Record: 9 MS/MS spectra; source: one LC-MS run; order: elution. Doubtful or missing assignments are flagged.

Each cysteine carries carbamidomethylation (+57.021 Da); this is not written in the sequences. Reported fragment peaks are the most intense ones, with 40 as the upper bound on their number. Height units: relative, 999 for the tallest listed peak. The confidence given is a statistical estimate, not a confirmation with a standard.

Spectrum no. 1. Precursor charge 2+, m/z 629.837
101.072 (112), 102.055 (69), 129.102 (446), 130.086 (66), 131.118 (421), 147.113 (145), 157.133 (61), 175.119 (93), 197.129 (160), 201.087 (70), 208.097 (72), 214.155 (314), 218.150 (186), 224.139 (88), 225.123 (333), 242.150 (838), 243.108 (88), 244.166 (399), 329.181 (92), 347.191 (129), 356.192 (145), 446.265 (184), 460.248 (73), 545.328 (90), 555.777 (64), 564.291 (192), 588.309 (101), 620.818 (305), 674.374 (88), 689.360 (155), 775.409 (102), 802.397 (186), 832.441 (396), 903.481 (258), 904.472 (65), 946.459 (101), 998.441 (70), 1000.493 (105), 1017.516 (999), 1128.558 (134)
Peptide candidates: unidentified

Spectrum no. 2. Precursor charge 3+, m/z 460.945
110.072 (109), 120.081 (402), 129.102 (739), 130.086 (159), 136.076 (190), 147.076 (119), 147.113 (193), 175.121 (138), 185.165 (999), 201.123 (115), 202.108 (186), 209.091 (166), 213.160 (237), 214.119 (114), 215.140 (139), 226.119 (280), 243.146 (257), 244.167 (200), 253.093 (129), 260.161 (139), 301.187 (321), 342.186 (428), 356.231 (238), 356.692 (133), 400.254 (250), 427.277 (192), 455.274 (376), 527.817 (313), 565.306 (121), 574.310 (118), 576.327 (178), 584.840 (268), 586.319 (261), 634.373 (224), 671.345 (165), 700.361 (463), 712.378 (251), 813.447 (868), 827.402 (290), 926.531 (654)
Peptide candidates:
1. IVNKLLNGEVGPK	99%
Order taken from the database: G8-E9
Identified fragments: y1-18 at 129.10, y1-17 at 130.09, y1 at 147.11, a2 at 185.17, b2 at 213.16, internal-VN at 214.12, internal-NK at 243.15, y2 at 244.17, y3 at 301.19, internal-NKL at 356.23, y4 at 400.25, parent-17^3 at 455.27, y10^2 at 527.82, y11-17^2 at 576.33, y11^2 at 584.84, y6 at 586.32, y12^2 at 634.37, y7 at 700.36, y8 at 813.45, y9 at 926.53

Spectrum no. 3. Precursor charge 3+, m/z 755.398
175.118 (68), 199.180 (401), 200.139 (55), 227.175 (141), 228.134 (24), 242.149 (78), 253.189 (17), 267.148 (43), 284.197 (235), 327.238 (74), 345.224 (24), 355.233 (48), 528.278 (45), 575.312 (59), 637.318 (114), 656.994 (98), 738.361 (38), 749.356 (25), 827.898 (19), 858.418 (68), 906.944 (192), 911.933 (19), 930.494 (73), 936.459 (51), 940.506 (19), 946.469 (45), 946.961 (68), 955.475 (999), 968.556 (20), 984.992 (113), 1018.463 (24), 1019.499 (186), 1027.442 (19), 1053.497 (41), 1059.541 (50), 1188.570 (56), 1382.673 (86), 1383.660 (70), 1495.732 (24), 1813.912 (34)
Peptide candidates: unassigned

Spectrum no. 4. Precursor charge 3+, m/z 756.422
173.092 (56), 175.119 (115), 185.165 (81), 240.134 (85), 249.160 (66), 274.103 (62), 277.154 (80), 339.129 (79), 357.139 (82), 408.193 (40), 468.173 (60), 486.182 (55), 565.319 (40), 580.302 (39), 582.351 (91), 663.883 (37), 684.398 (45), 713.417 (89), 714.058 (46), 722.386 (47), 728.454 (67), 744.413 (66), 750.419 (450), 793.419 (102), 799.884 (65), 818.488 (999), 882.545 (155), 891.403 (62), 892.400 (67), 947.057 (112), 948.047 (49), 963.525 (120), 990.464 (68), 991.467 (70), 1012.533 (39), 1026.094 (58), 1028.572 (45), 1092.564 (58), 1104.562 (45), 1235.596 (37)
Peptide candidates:
1. ENGTDKPVVAFIAGLTAPPGRR with an M+1 precursor	50%
2. EN[+0.9840]GTDKPVVAFIAGLTAPPGRR	5%
3. something else	45%
Either deamidation, or the instrument picked a heavier isotope.
Identified fragments, assuming the first: y1 at 175.12, internal-GTD at 274.10, y5-17 at 565.32, y5 at 582.35, y13^2 at 663.88, y14^2 at 713.42, parent-17^3 at 750.42

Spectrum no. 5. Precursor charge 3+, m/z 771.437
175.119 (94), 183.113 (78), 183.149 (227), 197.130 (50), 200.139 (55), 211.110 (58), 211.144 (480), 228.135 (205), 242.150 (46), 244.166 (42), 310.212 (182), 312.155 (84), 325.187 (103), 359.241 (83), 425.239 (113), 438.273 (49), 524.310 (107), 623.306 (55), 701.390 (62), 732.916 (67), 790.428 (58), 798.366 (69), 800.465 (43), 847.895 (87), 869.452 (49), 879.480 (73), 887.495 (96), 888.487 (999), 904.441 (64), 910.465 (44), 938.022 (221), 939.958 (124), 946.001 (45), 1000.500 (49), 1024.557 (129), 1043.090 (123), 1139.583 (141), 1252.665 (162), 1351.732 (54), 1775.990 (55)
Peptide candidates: no peptide assigned

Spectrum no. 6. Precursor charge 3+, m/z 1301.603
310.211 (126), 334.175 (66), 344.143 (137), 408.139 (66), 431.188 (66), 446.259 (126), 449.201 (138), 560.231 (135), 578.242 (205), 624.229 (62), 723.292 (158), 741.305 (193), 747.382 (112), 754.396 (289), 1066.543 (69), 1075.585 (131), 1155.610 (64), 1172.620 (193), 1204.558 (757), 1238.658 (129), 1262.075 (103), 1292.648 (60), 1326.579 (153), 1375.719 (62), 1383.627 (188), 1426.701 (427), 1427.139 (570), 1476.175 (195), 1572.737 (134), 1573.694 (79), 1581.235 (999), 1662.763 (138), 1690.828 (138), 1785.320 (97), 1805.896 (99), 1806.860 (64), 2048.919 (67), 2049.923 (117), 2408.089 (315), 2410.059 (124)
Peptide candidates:
1. SFVDEYPIVSIEDPFDQDDWEHYSKLTAEIGEK with an M+1 precursor	99%
Order taken from the database: S1-V3, P7-I8, V9-I11, P14-D16, Q17-D18, W20-E21, S24-L26, T27-E29, G31-K33
Identified fragments: internal-PIV at 310.21, b3 at 334.18, internal-VDE at 344.14, internal-DEY at 408.14, b4-18 at 431.19, y4 at 446.26, b4 at 449.20, b5-18 at 560.23, b5 at 578.24, b6-18 at 723.29, b6 at 741.31, y7 at 747.38, y10 at 1075.59, y20^2 at 1204.56, y11 at 1238.66, y21^2 at 1262.08, y22^2 at 1326.58, y12 at 1375.72, y25^2 at 1476.18, y27-17^2 at 1572.74, y27^2 at 1581.24, y28^2 at 1662.76, y14 at 1690.83, b30^2 at 1785.32, y15 at 1805.90, y17 at 2048.92, y17 isotope at 2049.92, y20 at 2408.09

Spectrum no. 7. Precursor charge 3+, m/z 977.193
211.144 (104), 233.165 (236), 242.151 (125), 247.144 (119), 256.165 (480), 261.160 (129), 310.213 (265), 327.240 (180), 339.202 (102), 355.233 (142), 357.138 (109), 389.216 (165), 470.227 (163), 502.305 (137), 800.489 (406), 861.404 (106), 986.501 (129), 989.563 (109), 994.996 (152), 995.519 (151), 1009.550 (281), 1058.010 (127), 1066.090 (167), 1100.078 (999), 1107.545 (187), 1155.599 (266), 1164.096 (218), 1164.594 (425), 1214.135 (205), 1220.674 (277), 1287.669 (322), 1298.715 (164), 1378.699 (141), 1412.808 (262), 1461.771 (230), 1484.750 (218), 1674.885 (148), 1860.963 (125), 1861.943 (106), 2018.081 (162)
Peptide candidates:
1. IAAVFVEPIQGEGGVYSATKEFLYALR with an M+1 precursor	90%
Order taken from the database: I1-A3, P8-I9, G11-E12, G13-V15, S17-K20, E21-R27
Identified fragments: internal-PI at 211.14, internal-FL-28 at 233.17, internal-IQ at 242.15, internal-VF at 247.14, b3 at 256.17, internal-FL at 261.16, a4 at 327.24, internal-PIQ at 339.20, b4 at 355.23, internal-AAVF at 389.22, b5 at 502.31, y18-17^2 at 986.50, y18^2 at 995.00, b20^2 at 1009.55, y20^2 at 1100.08, y21-18^2 at 1155.60, y21^2 at 1164.59, y22^2 at 1214.14, y23^2 at 1287.67, y11 at 1298.72, y12 at 1461.77, y15 at 1674.89, y17 at 1860.96, b20 at 2018.08

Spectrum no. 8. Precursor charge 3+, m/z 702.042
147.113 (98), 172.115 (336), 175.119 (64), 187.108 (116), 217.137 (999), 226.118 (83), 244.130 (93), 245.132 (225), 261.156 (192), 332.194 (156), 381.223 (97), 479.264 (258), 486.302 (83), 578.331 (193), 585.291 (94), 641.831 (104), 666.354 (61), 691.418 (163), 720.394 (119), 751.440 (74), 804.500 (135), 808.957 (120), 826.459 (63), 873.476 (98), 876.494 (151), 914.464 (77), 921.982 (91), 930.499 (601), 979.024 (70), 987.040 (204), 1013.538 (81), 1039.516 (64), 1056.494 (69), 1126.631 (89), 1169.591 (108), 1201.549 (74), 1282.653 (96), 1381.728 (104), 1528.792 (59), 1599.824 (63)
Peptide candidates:
1. MLNEDELRD[+14.0157]AVLLVFANK	45%
2. MLNEDELR[+14.0157]DAVLLVFANK	20%
3. MLNEDE[+14.0157]LRDAVLLVFANK	20%
4. something else	15%
These differ only in where the modification sits.
Identified fragments, assuming the first: y1 at 147.11, a2 at 217.14, y2-17 at 244.13, b2 at 245.13, y2 at 261.16, y3 at 332.19, y4 at 479.26, y5 at 578.33, y6 at 691.42, y13^2 at 751.44, y7 at 804.50, y14^2 at 808.96, y15^2 at 873.48, y16-17^2 at 921.98, y16^2 at 930.50, y17^2 at 987.04, b10 at 1201.55

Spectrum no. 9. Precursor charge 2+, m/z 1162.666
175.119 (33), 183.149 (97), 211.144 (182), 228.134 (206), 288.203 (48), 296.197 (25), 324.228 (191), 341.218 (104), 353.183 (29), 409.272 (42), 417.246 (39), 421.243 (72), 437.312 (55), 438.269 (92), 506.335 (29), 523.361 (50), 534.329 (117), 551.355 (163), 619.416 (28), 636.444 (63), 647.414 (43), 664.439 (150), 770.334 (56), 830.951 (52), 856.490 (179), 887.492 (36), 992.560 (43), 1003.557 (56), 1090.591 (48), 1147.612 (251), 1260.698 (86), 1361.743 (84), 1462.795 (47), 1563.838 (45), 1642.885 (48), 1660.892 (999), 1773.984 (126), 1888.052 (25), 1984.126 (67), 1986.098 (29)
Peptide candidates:
1. LNLPILPTTTIGSFPQTVE[+14.0157]LR	40%
2. something else	60%
Identified fragments: y1 at 175.12, internal-LP-28 at 183.15, internal-LP at 211.14, b2 at 228.13, y2 at 288.20, internal-LPI at 324.23, b3 at 341.22, b4-17 at 421.24, internal-LPIL at 437.31, b4 at 438.27, a5 at 523.36, b5-17 at 534.33, b5 at 551.36, a6 at 636.44, b6-17 at 647.41, b6 at 664.44, y15^2 at 830.95, y7 at 856.49, y16^2 at 887.49, y18^2 at 992.56, y8 at 1003.56, y9 at 1090.59, y10 at 1147.61, y11 at 1260.70, y12 at 1361.74, y13 at 1462.80, y14 at 1563.84, y15-18 at 1642.89, y15 at 1660.89, y16 at 1773.98, y18 at 1984.13

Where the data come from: Digest: trypsin. The spectra were recorded on Q Exactive HF.